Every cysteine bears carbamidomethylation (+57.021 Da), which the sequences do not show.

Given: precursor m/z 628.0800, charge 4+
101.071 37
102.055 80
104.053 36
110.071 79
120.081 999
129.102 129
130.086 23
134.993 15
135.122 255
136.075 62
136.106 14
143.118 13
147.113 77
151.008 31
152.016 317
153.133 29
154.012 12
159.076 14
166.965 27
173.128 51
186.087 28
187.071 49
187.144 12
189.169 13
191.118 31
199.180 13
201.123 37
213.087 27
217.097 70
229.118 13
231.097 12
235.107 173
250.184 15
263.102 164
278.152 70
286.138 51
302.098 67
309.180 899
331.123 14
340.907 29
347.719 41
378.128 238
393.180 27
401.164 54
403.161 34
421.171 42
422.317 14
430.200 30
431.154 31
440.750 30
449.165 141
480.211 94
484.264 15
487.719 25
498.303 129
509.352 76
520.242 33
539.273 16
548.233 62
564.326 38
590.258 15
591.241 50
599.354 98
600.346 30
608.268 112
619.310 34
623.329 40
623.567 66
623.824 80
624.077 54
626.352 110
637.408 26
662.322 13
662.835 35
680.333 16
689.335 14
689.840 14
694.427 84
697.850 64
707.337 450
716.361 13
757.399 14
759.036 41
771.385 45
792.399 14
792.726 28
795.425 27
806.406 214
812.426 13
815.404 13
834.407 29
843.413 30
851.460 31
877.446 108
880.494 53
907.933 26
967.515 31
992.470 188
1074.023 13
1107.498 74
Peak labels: 120.081 -> imm. F | 707.337 -> y6 | 378.128 -> internal FDD | 806.406 -> y7 | 992.470 -> y9 | 449.165 -> internal FDDA | 129.102 -> y1-18 | 608.268 -> y5 | 877.446 -> y8 | 480.211 -> y4 | 623.824 -> precursor-17^4 | 147.113 -> y1 | 1107.498 -> y10 | 278.152 -> y2 | 302.098 -> internal DDA | 401.164 -> internal DDAV | 624.077 -> precursor-17^4 iso1 | 286.138 -> internal DAV | 591.241 -> y5-17 | 101.071 -> imm. Q | 104.053 -> imm. M | 393.180 -> y3 | 130.086 -> y1-17 | 590.258 -> y5-18 | 331.123 -> internal QSD
Top candidate: [Acetyl]-FDAKRLIGRRFDDAVVQSDMK (confidence 99%)
Mods: acetylation on the N-terminus
Calculated mass: 2508.2907 Da
Mass error: +0.1 ppm
Explained intensity: 44%
Bond coverage: 10 of 20
Observed mass: 2508.291 Da

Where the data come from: The sample was sourced from Homo sapiens. MS2 fragmentation method: HCD.